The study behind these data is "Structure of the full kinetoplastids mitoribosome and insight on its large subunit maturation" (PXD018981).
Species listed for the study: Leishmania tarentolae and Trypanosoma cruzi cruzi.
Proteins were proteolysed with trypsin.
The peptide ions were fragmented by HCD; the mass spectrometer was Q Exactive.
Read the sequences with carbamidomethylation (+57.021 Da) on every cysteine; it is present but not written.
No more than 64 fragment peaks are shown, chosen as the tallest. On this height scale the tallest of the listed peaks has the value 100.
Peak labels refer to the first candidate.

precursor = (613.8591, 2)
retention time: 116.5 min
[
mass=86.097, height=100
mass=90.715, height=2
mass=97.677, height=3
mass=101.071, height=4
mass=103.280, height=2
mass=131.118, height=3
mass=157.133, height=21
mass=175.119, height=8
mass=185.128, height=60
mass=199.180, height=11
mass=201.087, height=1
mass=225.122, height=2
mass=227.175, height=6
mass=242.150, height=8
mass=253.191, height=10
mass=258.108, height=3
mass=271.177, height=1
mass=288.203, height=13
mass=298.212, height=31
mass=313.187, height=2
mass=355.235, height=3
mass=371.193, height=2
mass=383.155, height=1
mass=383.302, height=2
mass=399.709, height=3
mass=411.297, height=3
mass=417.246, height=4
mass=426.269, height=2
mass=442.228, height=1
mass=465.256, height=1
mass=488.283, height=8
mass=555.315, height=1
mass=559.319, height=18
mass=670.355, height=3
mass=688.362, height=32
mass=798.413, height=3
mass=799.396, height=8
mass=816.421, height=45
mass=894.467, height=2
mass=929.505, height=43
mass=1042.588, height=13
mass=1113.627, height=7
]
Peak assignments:
| m/z | ion |
|---|---|
| 175.119 | y_1 |
| 288.203 | y_2 |
| 417.246 | y_3 |
| 488.283 | y_4 |
| 559.319 | y_5 |
| 688.362 | y_6 |
| 816.421 | y_7 |
| 929.505 | y_8 |
| 465.256 | y_8 2+ |
| 1042.588 | y_9 |
| 1113.627 | y_10 |
| 185.128 | b_2 |
| 298.212 | b_3 |
| 411.297 | b_4 |
| 271.177 | y_2-NH3 |
| 670.355 | y_6-H2O |
| 798.413 | y_7-H2O |
| 799.396 | y_7-NH3 |
| 399.709 | y_7-H2O 2+ |
| 157.133 | a_2 |
| 383.302 | a_4 |
| 199.180 | int. IL-CO |
| 201.087 | int. EA |
| 227.175 | int. IL |
| 242.150 | int. LQ |
| 258.108 | int. QE |
| 355.235 | int. ILQ |
| 371.193 | int. LQE |
| 426.269 | int. AILQ |
| 442.228 | int. LQEA |
| 86.097 | Imm-L/I |
| 101.071 | Imm-Q |
Match: IAILQEAAELR [0.99]
Theoretical neutral mass: 1225.7030 Da
Error: +0.5 ppm
Intensity explained: 94%
Backbone bonds with an ion: 10 of 10
Source protein: Trichohyalin (LtaPh_2210000, A0A640KG94)
Protein positions: 303-313
Taxon: Leishmania tarentolae
Measured neutral mass: 1225.704 Da
Order taken from the database: none